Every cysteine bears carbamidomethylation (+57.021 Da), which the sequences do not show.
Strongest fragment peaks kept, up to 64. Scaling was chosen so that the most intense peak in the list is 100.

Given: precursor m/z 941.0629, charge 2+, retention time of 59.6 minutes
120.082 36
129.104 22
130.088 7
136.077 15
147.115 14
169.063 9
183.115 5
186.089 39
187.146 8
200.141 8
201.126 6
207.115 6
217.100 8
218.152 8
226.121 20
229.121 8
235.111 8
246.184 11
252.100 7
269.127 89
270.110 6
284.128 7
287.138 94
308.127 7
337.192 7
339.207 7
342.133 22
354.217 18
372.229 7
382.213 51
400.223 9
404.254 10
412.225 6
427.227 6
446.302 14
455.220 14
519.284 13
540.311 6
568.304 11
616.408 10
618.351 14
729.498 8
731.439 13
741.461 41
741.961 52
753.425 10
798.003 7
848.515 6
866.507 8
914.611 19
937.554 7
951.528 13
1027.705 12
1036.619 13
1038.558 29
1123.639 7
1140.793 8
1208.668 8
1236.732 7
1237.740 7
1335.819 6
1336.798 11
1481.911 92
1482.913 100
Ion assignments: y1 at 147.115, y2 at 246.184, y4 at 446.302, y6 at 616.408, y7 at 729.498, y9 at 914.611, y10 at 1027.705, y11 at 1140.793, y14 at 1481.911, y14(2+) at 741.461, y15(2+) at 798.003, b2 at 186.089, b3 at 287.138, b4 at 400.223, y1-18 at 129.104, y1-17 at 130.088, b2-17 at 169.063, b3-18 at 269.127, b3-17 at 270.110, b4-18 at 382.213, b11-17(2+) at 568.304, b15-17(2+) at 753.425, a4 at 372.229, internal-SI-18 at 183.115, internal-SI at 201.126, internal-DI at 229.121, internal-PED at 342.133, internal-IPED at 455.220, y14(2+)+i at 741.961, y14+i at 1482.913
Shortlist:
1) GQTIPEDILGKIAVSIVK, confident
PTMs: none | Molecular formula: C85H149N21O26 | Mass error: +6.9 ppm | Species: Homo sapiens | Observed mass: 1880.111 Da | Residues whose order the peaks leave open: G1-Q2, P5-D7, G10-K11, A13-V14, S15-I16

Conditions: The sample analysed here came from Homo sapiens. The proteins were cleaved with trypsin. For these spectra the fragmentation method was HCD.